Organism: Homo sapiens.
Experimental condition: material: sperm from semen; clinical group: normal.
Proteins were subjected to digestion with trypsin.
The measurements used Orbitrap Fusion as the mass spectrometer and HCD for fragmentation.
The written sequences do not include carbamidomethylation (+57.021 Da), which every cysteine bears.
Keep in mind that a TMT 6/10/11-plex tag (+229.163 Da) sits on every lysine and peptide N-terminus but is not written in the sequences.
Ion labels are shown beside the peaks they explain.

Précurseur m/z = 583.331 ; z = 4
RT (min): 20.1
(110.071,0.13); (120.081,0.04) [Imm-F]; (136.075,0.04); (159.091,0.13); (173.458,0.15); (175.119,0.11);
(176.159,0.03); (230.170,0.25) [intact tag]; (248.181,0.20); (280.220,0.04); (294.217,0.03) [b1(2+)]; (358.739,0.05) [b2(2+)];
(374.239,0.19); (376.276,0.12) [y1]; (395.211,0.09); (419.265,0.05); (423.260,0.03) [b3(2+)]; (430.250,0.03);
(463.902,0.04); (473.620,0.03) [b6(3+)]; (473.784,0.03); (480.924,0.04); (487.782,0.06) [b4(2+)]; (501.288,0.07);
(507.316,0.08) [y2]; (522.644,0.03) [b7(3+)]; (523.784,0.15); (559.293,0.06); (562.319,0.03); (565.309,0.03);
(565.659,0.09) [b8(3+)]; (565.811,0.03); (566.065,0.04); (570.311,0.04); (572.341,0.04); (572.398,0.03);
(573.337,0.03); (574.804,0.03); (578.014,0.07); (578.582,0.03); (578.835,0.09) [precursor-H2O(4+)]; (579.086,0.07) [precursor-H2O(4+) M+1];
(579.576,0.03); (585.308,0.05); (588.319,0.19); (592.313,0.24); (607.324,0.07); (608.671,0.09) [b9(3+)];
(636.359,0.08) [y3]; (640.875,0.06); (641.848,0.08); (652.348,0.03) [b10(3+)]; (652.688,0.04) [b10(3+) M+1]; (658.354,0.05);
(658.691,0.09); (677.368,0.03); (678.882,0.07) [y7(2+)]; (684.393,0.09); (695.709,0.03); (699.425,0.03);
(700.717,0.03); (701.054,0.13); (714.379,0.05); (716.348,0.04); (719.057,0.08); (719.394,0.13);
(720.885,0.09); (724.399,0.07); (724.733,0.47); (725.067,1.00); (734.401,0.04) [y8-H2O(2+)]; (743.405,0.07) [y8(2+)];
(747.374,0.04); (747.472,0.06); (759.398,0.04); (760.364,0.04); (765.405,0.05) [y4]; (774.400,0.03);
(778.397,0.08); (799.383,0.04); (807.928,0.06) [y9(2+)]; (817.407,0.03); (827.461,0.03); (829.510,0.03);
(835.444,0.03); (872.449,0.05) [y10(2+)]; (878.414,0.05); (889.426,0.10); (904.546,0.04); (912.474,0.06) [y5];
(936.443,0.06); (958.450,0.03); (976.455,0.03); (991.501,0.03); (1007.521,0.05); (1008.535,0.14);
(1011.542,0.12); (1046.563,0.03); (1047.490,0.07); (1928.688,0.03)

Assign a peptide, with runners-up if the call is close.
KEEESKFEEMK [high, 99%]

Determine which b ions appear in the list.
b1, b2, b3, b4, b6, b7, b8, b9 and b10.

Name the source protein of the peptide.
Nucleobindin-2 (NUCB2, P80303), residues 201 to 211.

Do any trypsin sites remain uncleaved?
Yes, 2; the enzyme did not cut after K1 and K6.

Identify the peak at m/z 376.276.
The identity of the m/z 376.276 peak is y1: the last residue (K), charge 1+.